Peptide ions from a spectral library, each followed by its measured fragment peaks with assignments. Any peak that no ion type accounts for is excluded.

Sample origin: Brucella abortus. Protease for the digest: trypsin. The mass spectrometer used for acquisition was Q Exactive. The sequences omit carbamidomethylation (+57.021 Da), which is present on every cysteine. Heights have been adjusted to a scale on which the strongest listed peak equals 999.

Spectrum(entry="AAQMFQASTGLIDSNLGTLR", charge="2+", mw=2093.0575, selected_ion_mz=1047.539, peak_list=[(175.120, 76, "y(1)"), (200.104, 155, "internal AQ"), (271.141, 850, "b(3)"), (402.183, 263, "b(4)"), (407.176, 101, "internal QMF"), (446.274, 108, "y(4)"), (549.251, 220, "b(5)"), (760.433, 593, "y(7)"), (875.466, 543, "y(8)"), (988.541, 446, "y(9)"), (1101.622, 299, "y(10)"), (1158.650, 715, "y(11)"), (1259.705, 494, "y(12)"), (1346.728, 999, "y(13)"), (1417.765, 761, "y(14)"), (1528.804, 136, "y(15)-NH3"), (1529.802, 218, "y(15)-NH3 isotope"), (1545.827, 461, "y(15)"), (1692.883, 282, "y(16)")])
Estimated probability: 0.99

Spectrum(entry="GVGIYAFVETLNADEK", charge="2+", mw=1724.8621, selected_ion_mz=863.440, peak_list=[(129.103, 318, "a(2)"), (136.076, 274, "imm(Y)"), (214.119, 541, "b(3)"), (247.143, 158, "internal FV"), (391.188, 194, "y(3)"), (576.263, 576, "y(5)"), (790.401, 277, "y(7)"), (919.433, 727, "y(8)"), (1018.500, 715, "y(9)"), (1165.588, 999, "y(10)"), (1236.601, 866, "y(11)"), (1399.670, 886, "y(12)")])
Estimated probability: 0.99

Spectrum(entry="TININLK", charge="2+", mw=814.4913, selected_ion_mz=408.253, peak_list=[(129.102, 64, "y(1)-H2O"), (130.086, 26, "y(1)-NH3"), (147.113, 69, "y(1)"), (187.142, 999, "a(2)"), (197.129, 11, "b(2)-H2O"), (200.140, 126, "internal IN-CO"), (215.140, 57, "b(2)"), (228.135, 200, "internal IN"), (260.197, 54, "y(2)"), (342.178, 134, "internal NIN"), (357.214, 61, "y(3)-NH3"), (374.241, 144, "y(3)"), (455.265, 43, "internal ININ"), (487.326, 97, "y(4)"), (584.343, 72, "y(5)-NH3"), (601.368, 413, "y(5)"), (714.448, 34, "y(6)")])
Estimated probability: 0.99